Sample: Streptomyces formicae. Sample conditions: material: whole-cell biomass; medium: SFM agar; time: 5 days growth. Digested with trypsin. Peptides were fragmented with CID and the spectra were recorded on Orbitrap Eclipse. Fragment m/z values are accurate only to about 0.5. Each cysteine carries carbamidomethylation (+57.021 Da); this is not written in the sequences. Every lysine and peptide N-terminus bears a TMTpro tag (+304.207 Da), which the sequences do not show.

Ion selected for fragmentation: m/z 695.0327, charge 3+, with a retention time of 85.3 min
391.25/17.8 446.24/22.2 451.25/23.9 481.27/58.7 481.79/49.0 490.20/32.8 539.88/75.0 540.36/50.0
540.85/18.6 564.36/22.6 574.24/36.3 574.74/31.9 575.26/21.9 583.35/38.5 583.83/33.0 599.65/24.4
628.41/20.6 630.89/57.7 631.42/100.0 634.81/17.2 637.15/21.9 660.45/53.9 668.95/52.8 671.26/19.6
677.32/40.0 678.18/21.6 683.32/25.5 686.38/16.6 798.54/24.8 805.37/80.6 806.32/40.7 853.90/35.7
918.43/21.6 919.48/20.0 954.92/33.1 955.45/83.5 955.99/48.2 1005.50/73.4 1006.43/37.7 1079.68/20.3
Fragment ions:
446.24 y4
805.37 y7 +DDE
918.43 y8 +L
1005.50 y9 +S
628.41 b3 +PLI
583.35 b8^2
955.45 b15^2
798.54 b5-18
630.89 b9-18^2
806.32 y7 M+1
1006.43 y9 M+1
Call: PLITSYVSLDDEDGVR
Estimated probability: 90%
Mods: only the fixed ones; Chemical formula: C85[13C]7H148N20[15N]2O32; Precursor error: -2.1 ppm; Share of listed intensity explained: 33%; Bonds covered: 6 of 15; Taxon: Streptomyces formicae; Precursor neutral mass: 2082.076 Da